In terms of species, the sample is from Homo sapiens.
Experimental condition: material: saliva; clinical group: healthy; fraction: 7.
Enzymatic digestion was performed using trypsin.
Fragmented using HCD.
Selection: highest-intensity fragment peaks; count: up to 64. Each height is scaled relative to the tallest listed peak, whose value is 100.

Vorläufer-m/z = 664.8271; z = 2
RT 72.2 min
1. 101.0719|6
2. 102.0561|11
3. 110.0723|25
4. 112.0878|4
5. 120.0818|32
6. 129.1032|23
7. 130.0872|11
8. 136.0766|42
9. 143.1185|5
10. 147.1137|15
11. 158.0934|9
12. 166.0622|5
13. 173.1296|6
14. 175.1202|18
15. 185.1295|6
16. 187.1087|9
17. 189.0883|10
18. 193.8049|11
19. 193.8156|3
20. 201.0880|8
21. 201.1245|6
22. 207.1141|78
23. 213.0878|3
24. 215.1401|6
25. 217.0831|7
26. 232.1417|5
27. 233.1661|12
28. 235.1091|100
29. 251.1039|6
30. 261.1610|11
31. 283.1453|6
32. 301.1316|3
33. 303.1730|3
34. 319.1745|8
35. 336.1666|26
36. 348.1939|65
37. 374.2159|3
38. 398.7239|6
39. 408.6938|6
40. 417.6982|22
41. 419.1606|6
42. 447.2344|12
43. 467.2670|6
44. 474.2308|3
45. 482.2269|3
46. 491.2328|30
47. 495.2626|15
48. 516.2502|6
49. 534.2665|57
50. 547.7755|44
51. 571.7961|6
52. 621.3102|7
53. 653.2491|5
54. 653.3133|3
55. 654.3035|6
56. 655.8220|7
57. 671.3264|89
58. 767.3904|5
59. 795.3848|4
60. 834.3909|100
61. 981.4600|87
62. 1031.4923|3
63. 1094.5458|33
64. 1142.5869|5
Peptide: SFLFYHSQSGR
Confidence: 99%
Next best: none
Mods: none; Chemical formula: C61H85N17O17; Mass error: +6.6 ppm; Bonds covered: 10 of 10; Precursor neutral mass: 1327.640 Da; Residues whose order the peaks leave open: none
Fragment ions:
- y(7), 834.3909
- b(2), 235.1091
- y(6), 671.3264
- y(8), 981.4600
- a(2), 207.1141
- b(3), 348.1939
- y(5), 534.2665
- y(9)^2, 547.7755
- imm Y, 136.0766
- y(9), 1094.5458
- imm F, 120.0818
- y(8)^2, 491.2328
- y(6)^2, 336.1666
- imm H, 110.0723
- y(7)^2, 417.6982
- y(1), 175.1202
- b(4), 495.2626
- internal FL-CO, 233.1661
- y(4), 447.2344
- internal FL, 261.1610
- y(1)-NH3, 158.0934
- y(3), 319.1745
- precursor-H2O^2, 655.8220
- y(10)^2, 621.3102
- y(7)-H2O^2, 408.6938
- imm Q, 101.0719
- y(6)-NH3, 654.3035
- y(5)-H2O, 516.2502
- a(4), 467.2670
- a(6), 767.3904
- y(2), 232.1417
- imm R-NH3, 112.0878
- b(6), 795.3848
- internal YH, 301.1316
- y(6)-H2O, 653.3133
- y(8)-H2O^2, 482.2269